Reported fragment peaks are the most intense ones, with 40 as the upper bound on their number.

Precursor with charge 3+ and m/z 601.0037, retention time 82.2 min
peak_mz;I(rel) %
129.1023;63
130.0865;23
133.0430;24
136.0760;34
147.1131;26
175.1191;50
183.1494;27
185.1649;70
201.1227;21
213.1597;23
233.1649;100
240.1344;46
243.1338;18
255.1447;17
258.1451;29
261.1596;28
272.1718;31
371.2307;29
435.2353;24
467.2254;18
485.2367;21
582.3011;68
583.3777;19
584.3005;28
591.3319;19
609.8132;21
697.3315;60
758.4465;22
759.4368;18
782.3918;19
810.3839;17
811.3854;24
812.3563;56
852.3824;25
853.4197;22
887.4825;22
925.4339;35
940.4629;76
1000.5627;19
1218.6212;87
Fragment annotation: 147.1131 [y1 +K], 852.3824 [y6], 1218.6212 [y10], 609.8132 [y10++], 213.1597 [b2 +VL], 583.3777 [b5 +EKL], 129.1023 [y1-H2O], 130.0865 [y1-NH3], 467.2254 [y7-H2O++], 185.1649 [a2], 371.2307 [LEK internal], 136.0760 [immonium Y]
Ranked matches:
* VLEKLPGLVFLYMEK, carrying a sodium ion in place of a proton (+21.982 Da) at an undetermined site (40%)
Precursor neutral mass: 1799.989 Da

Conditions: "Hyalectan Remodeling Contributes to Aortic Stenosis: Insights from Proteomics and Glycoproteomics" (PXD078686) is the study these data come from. The sample originates from Homo sapiens. Conditions of this sample: material: aortic valve leaflet; extract: 4 M guanidine hydrochloride extract (core matrisome), deglycosylated. Protease for the digest: trypsin. Tandem mass spectra were obtained on Q Exactive HF by means of HCD fragmentation.